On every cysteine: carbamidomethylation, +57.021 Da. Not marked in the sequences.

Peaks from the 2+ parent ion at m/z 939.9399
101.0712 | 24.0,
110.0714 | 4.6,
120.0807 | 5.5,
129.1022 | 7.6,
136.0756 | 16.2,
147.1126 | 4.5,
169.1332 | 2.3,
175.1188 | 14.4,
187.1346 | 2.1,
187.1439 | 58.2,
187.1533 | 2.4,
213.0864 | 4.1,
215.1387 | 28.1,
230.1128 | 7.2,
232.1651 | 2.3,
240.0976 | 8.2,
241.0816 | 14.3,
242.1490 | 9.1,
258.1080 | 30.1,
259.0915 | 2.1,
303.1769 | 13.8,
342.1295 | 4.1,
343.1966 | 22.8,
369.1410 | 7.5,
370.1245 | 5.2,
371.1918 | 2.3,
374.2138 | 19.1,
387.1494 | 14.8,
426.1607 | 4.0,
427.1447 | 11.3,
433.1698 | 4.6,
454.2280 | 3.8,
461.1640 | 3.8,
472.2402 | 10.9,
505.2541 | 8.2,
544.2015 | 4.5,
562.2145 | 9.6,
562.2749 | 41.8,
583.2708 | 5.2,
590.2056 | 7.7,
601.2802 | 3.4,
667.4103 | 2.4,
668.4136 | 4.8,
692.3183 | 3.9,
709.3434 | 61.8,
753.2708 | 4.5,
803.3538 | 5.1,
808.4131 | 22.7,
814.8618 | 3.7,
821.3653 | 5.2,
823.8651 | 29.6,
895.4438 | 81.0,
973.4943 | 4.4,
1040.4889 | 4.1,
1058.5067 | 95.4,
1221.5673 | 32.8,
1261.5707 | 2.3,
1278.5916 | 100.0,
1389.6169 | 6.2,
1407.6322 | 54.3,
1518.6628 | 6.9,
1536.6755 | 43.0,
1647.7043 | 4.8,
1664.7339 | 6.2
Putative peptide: TLQEEGYYSVFGMAGAR (0.99)
Chemical formula: C83H123N21O27S; Calculated mass: 1877.8618 Da; Intensity explained: 90%; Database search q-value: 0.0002; Stretches of unproven order: T1-L2, G15-A16
Explained peaks: imm(Q) (101.0712) | imm(F) (120.0807) | imm(Y) (136.0756) | y1 (175.1188) | a2 (187.1439) | b2 (215.1387) | int. QE-CO (230.1128) | int. QE-H2O (240.0976) | int. EE-H2O (241.0816) | int. LQ (242.1490) | int. QE (258.1080) | int. EE (259.0915) | y3 (303.1769) | b3 (343.1966) | int. QEE-H2O (369.1410) | int. LQE (371.1918) | y4 (374.2138) | int. QEE (387.1494) | b4-H2O (454.2280) | b4 (472.2402) | y5 (505.2541) | y6 (562.2749) | b5-H2O (583.2708) | b5 (601.2802) | y7-NH3 (692.3183) | y7 (709.3434) | b7-H2O (803.3538) | y8 (808.4131) | b7 (821.3653) | y15-H2O^2+ (823.8651) | y9 (895.4438) | y10-H2O (1040.4889) | y10 (1058.5067) | y11 (1221.5673) | y12-NH3 (1261.5707) | y12 (1278.5916) | y13-H2O (1389.6169) | y13 (1407.6322) | y14-H2O (1518.6628) | y14 (1536.6755) | y15-NH3 (1647.7043) | y15 (1664.7339)

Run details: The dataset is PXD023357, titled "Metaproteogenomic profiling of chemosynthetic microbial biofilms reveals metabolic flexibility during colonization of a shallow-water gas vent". Conditions of this sample: organism: microbial mat metagenome (Epsilon- and Gammaproteobacteria); material: filamentous microbial biofilm; setting: shallow-water marine gas vent, about 3 m depth; extract: total protein, Laemmli buffer and urea, in-gel trypsin digest; method: label-free nanoLC-MS/MS, C18, Q Exactive HF, data-dependent acquisition. Proteins were cut into peptides with trypsin.